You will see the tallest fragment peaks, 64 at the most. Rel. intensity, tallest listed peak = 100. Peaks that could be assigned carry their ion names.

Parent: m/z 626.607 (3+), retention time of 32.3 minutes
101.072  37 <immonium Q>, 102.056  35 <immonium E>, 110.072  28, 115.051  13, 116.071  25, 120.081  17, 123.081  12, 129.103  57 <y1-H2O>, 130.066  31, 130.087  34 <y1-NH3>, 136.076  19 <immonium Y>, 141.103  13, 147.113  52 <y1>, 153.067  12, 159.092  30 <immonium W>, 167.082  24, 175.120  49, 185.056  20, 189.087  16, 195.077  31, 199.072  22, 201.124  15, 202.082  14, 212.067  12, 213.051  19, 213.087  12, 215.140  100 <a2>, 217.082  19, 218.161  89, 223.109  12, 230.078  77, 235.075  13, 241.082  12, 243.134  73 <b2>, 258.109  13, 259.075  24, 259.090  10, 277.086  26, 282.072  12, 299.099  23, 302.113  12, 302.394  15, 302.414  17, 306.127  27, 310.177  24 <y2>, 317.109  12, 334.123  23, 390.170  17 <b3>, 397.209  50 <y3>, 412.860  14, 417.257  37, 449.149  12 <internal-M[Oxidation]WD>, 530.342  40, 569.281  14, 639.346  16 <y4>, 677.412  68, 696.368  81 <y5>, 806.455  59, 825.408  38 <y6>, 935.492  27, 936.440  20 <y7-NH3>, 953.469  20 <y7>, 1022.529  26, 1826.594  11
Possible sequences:
  IEM[Oxidation]WDSM[Oxidation]QEGK[GG]SYK (confidence 0.99)
Mods: oxidation on M3, oxidation on M7 and a diglycine remnant of ubiquitin on K11
Explained intensity: 39%
Species: Homo sapiens
Observed mass: 1876.799 Da

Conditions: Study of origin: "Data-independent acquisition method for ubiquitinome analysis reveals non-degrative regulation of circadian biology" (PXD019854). This one is from Homo sapiens. Experimental condition: strain: U2OS; material: cells; treatment: MG132 (proteasome inhibitor); dose: 10 µM; time: 4 h; medium: DMEM with 10% fetal bovine serum; extract: diGly (K-ε-GG) antibody enrichment; fraction: pool P2. Digested with trypsin. How were the spectra acquired? On Q Exactive, using HCD.